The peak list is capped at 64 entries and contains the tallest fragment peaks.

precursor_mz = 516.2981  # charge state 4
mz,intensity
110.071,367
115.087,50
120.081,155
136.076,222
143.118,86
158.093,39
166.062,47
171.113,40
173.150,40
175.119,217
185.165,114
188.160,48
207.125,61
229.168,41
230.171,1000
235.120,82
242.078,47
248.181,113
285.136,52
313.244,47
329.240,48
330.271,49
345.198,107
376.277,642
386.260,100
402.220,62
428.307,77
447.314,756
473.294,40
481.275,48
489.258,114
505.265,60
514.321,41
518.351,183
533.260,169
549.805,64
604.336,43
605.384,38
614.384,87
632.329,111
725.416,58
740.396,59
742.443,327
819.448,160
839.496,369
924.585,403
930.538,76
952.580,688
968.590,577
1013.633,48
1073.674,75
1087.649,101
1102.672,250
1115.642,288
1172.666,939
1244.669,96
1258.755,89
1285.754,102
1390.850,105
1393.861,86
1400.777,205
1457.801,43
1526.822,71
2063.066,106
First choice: [+229.1629]-RVEQPLYGLDGSAAK[+229.1629]
Est. probability: 0.99
Modifications: a TMT 6/10/11-plex tag on the N-terminus and a TMT 6/10/11-plex tag on K15 | Error: +0.4 ppm | Cleavages seen: 12 of 14 | Protein match: Serine/threonine-protein kinase tousled-like 2 (TLK2, Q86UE8) | Order not fixed by the main ion series: R1-E3
Ions assigned: imm(Y) 136.076, int(GL-28) 143.118, int(GL) 171.113, intact tag 230.171, y1 376.277, y2 447.314, y3 518.351, y4 605.384, b3 614.384, b4-17 725.416, b4 742.443, b5 839.496, a6 924.585, b6 952.580, a7 1087.649, b7 1115.642, b8 1172.666, b9 1285.754, b10 1400.777, b11 1457.801, b12-18 1526.822

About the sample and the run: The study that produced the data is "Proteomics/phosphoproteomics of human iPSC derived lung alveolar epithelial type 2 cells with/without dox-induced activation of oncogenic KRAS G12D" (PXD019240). This sample is of Homo sapiens origin. Sample details: strain: iPSC line with NKX2-1 GFP and SFTPC tdTomato reporters; material: iPSC-derived alveolar epithelial type 2 cells; genotype: doxycycline-inducible KRAS G12D in AAVS1; extract: whole proteome; tmt mix: doxycycline vs vehicle. Peptides were produced with trypsin as the protease. The experiment used Q Exactive HF-X as its mass spectrometer. These are deconvoluted peaks, so an ion of higher charge, the precursor included, can appear at its 1+ m/z.